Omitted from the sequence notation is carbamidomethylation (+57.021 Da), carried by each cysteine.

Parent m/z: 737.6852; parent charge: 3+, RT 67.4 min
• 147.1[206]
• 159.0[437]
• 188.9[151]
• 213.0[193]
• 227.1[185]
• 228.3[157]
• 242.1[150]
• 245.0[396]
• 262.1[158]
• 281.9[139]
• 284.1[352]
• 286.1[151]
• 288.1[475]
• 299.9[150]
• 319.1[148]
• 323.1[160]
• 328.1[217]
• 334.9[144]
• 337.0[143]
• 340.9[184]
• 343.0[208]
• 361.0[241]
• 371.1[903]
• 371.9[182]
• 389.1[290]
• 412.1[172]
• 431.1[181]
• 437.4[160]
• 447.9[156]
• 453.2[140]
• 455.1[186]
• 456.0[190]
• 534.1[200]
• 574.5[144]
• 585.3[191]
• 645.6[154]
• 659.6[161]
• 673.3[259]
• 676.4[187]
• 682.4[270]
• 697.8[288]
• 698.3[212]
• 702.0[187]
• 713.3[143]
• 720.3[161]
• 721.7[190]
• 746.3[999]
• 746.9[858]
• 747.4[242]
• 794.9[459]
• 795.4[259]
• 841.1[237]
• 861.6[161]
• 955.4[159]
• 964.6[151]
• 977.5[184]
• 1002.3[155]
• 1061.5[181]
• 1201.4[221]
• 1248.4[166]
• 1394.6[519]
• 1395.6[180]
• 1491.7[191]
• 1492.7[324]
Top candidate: [Carbamyl]-DETYAPPPFSEDKFIFHK [85%]
Molecular formula: C104H143N23O31
Calculated mass: 2210.0320 Da
Precursor error: +0.8 ppm
Bond coverage: 10 of 17
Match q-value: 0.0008
Precursor neutral mass: 2210.034 Da
Stretches of unproven order: Y4-A5, P8-F9, S10-I15
Annotation:
147.1 → y1
159.0 → b1
284.1 → y2
288.1 → b2
371.1 → b3-H2O
389.1 → b3
431.1 → y3
534.1 → b4-H2O
673.3 → y5-H2O
697.8 → y11++
720.3 → b6
746.3 → y12++
794.9 → y13++
955.4 → b16-H2O++
964.6 → b16++
1061.5 → b9
1394.6 → y11
1395.6 → y11 13C
1491.7 → y12

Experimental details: Proteolysis: trypsin. Spectra were acquired by HCD fragmentation. Expect fragment mass errors of up to 0.5 m/z.